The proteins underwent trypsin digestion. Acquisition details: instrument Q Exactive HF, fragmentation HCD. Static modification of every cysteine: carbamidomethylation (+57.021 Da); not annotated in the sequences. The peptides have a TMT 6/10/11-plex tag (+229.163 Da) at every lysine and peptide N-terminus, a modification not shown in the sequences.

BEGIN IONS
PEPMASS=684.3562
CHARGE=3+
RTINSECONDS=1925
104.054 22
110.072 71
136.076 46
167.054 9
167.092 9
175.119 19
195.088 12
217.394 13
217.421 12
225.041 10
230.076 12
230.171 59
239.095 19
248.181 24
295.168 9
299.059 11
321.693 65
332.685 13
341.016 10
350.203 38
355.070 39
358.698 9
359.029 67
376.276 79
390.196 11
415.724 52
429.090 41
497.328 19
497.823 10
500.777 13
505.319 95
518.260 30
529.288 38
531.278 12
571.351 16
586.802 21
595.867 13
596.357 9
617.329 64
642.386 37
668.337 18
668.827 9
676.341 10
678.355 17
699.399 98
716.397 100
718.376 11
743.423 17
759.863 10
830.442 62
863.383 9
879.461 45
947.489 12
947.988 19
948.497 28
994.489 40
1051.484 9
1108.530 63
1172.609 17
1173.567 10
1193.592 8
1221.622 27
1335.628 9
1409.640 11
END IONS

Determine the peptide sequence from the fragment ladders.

With m/z 684.3562 and charge 3+, the precursor has a neutral mass of 2050.047 Da.

The y-ion series, read from the C-terminus, with a start of 19.018 (water plus a proton):
y1 376.276: +357.258 = K(+229.16)
y2 505.319: +129.043 = E
y4 699.399: +194.080 = a gap (could be G + H, in either order)
y5 830.442: +131.043 = M
Going from the last y ion to the whole peptide (MH+): 1220.61 = a stretch that the mass alone does not identify

Stepping through the b ions from the N-terminus, beginning from a proton (1.007):
b2 518.260: +517.253 = a gap (could be C(+57.02) + Q, after taking off the terminal +229.16, in either order)
b3 617.329: +99.069 = V
b4 716.397: +99.068 = V
b5 879.461: +163.064 = Y
b6 994.489: +115.028 = maybe D
b? 1108.530: +114.041 = maybe N, or G + G
b? 1221.622: +113.092 = L/I

So far the sequence reads {517.253}VVY{115.028}{114.041}LM{194.080}EK, with masses in place of the unread parts. Leu and Ile weigh the same, so both are written L.

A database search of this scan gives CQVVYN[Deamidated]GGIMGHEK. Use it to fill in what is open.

The gap of 517.253 is [TMT6plex]-C[Carbamidomethyl]Q, calculated 517.252.
The gap of 115.028 is N[Deamidated], calculated 115.027.
The gap of 114.041 is GG, calculated 114.043.
The gap of 194.080 is GH, calculated 194.080.
Whole peptide: calculated 2050.038 Da, measured 2050.047.

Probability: 99%
Fragment ions: 104.054 -> immonium M; 110.072 -> immonium H; 136.076 -> immonium Y; 167.092 -> int. GH-CO; 195.088 -> int. GH; 230.076 -> int. N[Deamidated]GG; 230.171 -> whole tag; 321.693 -> y3^2; 350.203 -> y4^2; 376.276 -> y1; 415.724 -> y5^2; 500.777 -> y7^2; 505.319 -> y2; 518.260 -> b2; 529.288 -> y8^2; 586.802 -> y9^2; 617.329 -> b3; 668.337 -> y10^2; 678.355 -> prec-H2O^3; 699.399 -> y4; 716.397 -> b4; 830.442 -> y5; 879.461 -> b5; 994.489 -> b6; 1108.530 -> b8; 1221.622 -> b9; 1335.628 -> b10-NH3